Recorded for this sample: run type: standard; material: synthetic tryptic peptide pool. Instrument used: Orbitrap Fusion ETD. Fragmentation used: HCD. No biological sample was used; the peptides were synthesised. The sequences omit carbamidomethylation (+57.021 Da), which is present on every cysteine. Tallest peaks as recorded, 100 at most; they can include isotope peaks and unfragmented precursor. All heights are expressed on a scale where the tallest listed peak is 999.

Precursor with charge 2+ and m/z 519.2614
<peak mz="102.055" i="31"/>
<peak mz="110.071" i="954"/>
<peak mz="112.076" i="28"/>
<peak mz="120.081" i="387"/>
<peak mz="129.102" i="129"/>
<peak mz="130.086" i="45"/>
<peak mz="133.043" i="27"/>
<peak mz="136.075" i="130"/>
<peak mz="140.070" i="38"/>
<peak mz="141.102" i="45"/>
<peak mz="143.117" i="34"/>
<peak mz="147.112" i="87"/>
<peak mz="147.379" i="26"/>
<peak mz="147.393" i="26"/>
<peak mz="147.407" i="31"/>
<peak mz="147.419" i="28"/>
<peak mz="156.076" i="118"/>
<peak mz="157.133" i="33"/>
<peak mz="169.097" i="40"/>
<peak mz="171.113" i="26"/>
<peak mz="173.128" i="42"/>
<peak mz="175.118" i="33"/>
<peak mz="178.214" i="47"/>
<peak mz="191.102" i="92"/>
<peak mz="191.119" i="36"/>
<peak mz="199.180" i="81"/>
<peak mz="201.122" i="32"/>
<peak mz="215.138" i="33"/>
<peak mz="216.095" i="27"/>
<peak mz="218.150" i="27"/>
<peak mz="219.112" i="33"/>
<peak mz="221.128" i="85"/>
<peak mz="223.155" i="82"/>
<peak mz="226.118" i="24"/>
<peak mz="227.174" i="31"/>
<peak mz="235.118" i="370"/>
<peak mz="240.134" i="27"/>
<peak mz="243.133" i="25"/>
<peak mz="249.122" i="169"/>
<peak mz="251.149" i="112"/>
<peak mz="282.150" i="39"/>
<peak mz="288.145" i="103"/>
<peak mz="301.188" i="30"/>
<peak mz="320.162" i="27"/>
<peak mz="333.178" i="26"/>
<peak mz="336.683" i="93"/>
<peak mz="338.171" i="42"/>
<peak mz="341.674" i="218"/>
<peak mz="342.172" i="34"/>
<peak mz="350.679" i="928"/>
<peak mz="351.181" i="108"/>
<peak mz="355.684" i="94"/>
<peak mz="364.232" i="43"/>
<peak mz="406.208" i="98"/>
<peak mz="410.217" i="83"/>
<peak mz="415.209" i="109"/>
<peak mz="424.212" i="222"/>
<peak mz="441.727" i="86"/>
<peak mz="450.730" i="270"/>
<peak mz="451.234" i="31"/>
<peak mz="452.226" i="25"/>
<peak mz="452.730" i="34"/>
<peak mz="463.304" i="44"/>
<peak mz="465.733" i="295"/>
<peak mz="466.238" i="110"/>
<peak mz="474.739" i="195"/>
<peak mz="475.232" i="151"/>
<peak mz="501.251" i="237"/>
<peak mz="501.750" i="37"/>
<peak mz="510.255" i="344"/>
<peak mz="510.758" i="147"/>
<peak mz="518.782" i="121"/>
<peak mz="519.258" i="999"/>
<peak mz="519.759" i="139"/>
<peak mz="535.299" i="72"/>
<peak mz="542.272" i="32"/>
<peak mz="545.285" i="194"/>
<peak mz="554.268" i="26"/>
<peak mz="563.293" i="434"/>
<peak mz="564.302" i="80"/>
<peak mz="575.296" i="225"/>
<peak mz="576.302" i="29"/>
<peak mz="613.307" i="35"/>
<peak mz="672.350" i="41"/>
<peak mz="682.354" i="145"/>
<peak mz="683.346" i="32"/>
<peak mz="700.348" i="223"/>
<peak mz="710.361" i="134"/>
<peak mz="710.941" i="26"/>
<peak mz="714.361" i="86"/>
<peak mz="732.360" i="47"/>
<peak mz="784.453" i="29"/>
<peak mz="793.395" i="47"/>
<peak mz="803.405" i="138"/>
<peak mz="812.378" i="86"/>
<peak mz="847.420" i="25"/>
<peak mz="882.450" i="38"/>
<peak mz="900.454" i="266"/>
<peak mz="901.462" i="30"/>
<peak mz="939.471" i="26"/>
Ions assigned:
precursor++: 519.258
imm(H): 110.071
b7++: 350.679
b6: 563.293
imm(F): 120.081
b2: 235.118
precursor-H2O++: 510.255
b9-H2O++: 465.733
y9++: 450.730
y9: 900.454
b7: 700.348
b8++: 424.212
b7-H2O++: 341.674
b9++: 474.739
b6-H2O: 545.285
internal FT: 249.122
y4: 475.232
precursor-H2O++ M+1: 510.758
precursor++ M+1: 519.759
y8: 803.405
internal LH: 251.149
b9-H2O++ M+1: 466.238
b8-H2O++: 415.209
b7++ M+1: 351.181
b3-H2O: 288.145
y2: 191.102
y9-H2O++: 441.727
y7-H2O: 714.361
internal FT-CO: 221.128
internal LH-CO: 223.155
b6 M+1: 564.302
a6: 535.299
y7: 732.360
internal PA-CO: 141.102
y3: 338.171
internal SL-CO: 173.128
a7: 672.350
internal PA: 169.097
b6++: 282.150
y9-H2O: 882.450
b7-H2O++ M+1: 342.172
internal SL: 201.122
y9++ M+1: 451.234
y9 M+1: 901.462
internal AGS: 216.095
y3-H2O: 320.162
b8: 847.420
internal PAG: 226.118
Proposed sequence: HPAGSLHFTA [99%]
Calculated mass: 1036.5090 Da; Matched intensity: 74%; Bonds covered: 7 of 9